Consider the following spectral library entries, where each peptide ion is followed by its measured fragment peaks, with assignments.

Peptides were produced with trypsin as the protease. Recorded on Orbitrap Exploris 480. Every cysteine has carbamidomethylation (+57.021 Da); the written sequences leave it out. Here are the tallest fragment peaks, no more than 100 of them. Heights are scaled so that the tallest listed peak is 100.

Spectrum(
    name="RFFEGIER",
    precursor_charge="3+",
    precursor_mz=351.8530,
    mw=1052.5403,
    peakList=[(110.071, 26), (112.087, 5, "immonium R-17"), (113.071, 8), (116.071, 5), (118.086, 4), (120.081, 100, "immonium F"), (124.039, 10), (129.102, 23), (130.086, 11), (136.076, 28), (143.118, 10), (147.113, 19), (157.133, 20), (166.087, 4), (171.113, 5), (173.128, 6), (175.119, 40, "y1"), (177.102, 3), (183.113, 6), (185.129, 7), (185.165, 3), (188.037, 4), (191.118, 5), (197.128, 3), (199.180, 3), (201.123, 12), (204.134, 5), (207.112, 3), (223.156, 3), (229.119, 7), (232.141, 6), (246.182, 5), (251.150, 4), (260.197, 3), (267.116, 3), (269.125, 3), (270.193, 3), (271.176, 4), (276.184, 5, "a2"), (287.135, 3, "y2-17"), (288.203, 10), (301.129, 2), (302.085, 2), (304.158, 11, "y2"), (304.177, 11, "b2"), (315.177, 8), (319.111, 7), (321.156, 3), (322.187, 2), (331.208, 2), (337.164, 4), (338.182, 15), (344.145, 2), (344.193, 2), (354.212, 2), (359.240, 3), (361.221, 7), (372.166, 2), (385.255, 2), (417.245, 13, "y3"), (419.241, 6), (423.250, 14, "a3"), (437.213, 3), (438.187, 3), (444.291, 3), (446.232, 2), (450.280, 4), (451.245, 17, "b3"), (458.309, 2), (474.266, 23, "y4"), (474.303, 22), (481.230, 2), (484.244, 10), (499.299, 11), (509.222, 4), (509.283, 4), (516.314, 24), (547.335, 25), (552.291, 3, "a4"), (556.320, 28), (559.318, 3), (572.312, 2), (573.335, 3), (574.271, 2), (580.286, 5, "b4"), (585.296, 7, "y5-18"), (587.353, 5), (589.328, 32), (594.312, 2), (603.310, 2, "y5"), (609.311, 2, "a5"), (619.299, 2, "b5-18"), (622.311, 6), (630.405, 2), (631.311, 2), (637.309, 5, "b5"), (653.302, 2), (671.316, 2), (710.395, 2), (735.396, 6)]
)
Estimated confidence: 99%

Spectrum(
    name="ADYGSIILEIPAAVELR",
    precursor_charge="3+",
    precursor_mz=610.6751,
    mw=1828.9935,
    peakList=[(110.071, 2), (113.060, 2), (120.081, 11), (129.102, 2), (133.086, 15), (136.076, 12, "immonium Y"), (141.066, 1), (141.102, 4, "internal PA-28"), (143.118, 1), (155.070, 2), (155.081, 1), (159.077, 1, "a2"), (166.086, 5), (169.097, 3, "internal PA"), (170.060, 1), (175.119, 3, "y1"), (177.112, 4), (186.087, 1), (187.072, 3, "b2"), (197.128, 1), (199.181, 2, "internal II-28"), (201.124, 1, "internal SI"), (215.139, 3, "internal LE-28"), (227.176, 2, "internal II"), (229.119, 1, "internal VE"), (235.107, 1), (239.149, 1), (240.135, 3, "internal PAA"), (243.135, 5, "internal LE"), (247.111, 3), (249.161, 2), (263.106, 3), (268.166, 2), (279.171, 2), (283.143, 1), (288.203, 4, "y2"), (300.155, 1, "internal AVE"), (316.130, 1), (327.201, 1), (334.140, 4), (355.070, 1), (356.218, 1, "internal ILE"), (368.161, 1), (371.227, 1, "internal GSII"), (376.222, 1), (383.025, 2), (410.204, 1), (417.247, 1, "y3"), (419.229, 1), (421.208, 1, "internal YGSI"), (449.240, 2), (469.208, 1), (476.180, 1, "b5-18"), (482.263, 1), (494.188, 1, "b5"), (499.287, 1, "y9(2+)"), (509.273, 1), (516.315, 3, "y4"), (518.226, 1), (527.285, 2), (579.277, 1, "a6"), (582.285, 1), (587.352, 11, "y5"), (589.261, 4, "b6-18"), (592.705, 2), (607.272, 5, "b6"), (612.380, 2), (629.367, 1), (658.388, 18, "y6"), (677.397, 1), (702.349, 3, "b7-18"), (720.356, 3, "b7"), (736.321, 1), (738.416, 1, "y7-17"), (755.441, 100, "y7"), (795.695, 1), (805.388, 2), (815.433, 1, "b8-18"), (831.385, 1), (833.445, 2, "b8"), (849.404, 1), (850.398, 1), (868.528, 5, "y8"), (962.484, 2, "b9"), (997.567, 6, "y9"), (1110.652, 4, "y10")]
)
Estimated confidence: 90%

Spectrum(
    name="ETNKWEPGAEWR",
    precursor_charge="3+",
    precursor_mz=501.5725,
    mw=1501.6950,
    peakList=[(110.071, 2), (120.081, 2), (129.066, 3, "internal GA"), (129.102, 9), (130.050, 2), (130.065, 15), (130.086, 1), (136.076, 2), (140.070, 3), (147.113, 1), (155.082, 3, "internal PG"), (158.093, 2, "y1-17"), (159.091, 9, "immonium W"), (169.134, 2), (175.119, 11, "y1"), (185.092, 3), (195.113, 1), (196.144, 8), (197.129, 10), (200.140, 3), (203.103, 2, "a2"), (209.092, 3), (213.087, 2, "b2-18"), (214.155, 12), (224.139, 3), (225.123, 2), (226.118, 10, "internal PGA"), (228.135, 2), (242.150, 2), (286.153, 1), (298.645, 2), (303.178, 7), (309.157, 1), (316.129, 1, "internal WE"), (327.167, 1), (338.182, 2), (339.113, 2), (339.165, 8), (344.174, 4, "y2-17"), (349.172, 1, "y6-18(2+)"), (355.161, 3, "internal EPGA"), (356.193, 1), (361.169, 1), (361.198, 19, "y2"), (402.246, 9), (407.230, 1), (424.256, 2), (437.213, 2), (438.198, 5), (455.227, 4, "b4-18"), (485.282, 3), (490.241, 9, "y3"), (494.235, 4), (512.246, 2), (531.288, 13), (532.291, 18), (541.240, 2, "internal PGAEW"), (558.265, 2, "internal NKWE"), (561.278, 13, "y4"), (566.256, 3), (581.306, 1), (596.278, 1), (601.273, 1, "y5-17"), (613.309, 12), (618.299, 56, "y5"), (623.293, 5), (624.283, 5), (641.299, 17, "b5-18"), (641.861, 2), (644.374, 5), (645.375, 10), (659.313, 4, "b5"), (697.338, 1, "y6-18"), (698.325, 3, "y6-17"), (715.352, 100, "y6"), (742.393, 2), (743.380, 1), (752.335, 2), (758.415, 11), (759.418, 44), (769.382, 1), (770.338, 10), (788.354, 4, "b6"), (826.382, 6, "y7-18"), (844.394, 4, "y7"), (849.508, 3), (872.424, 2), (872.513, 1), (883.473, 1), (905.503, 1), (965.523, 3), (982.550, 42), (1027.551, 1), (1030.474, 5, "y8")]
)
Estimated confidence: 99%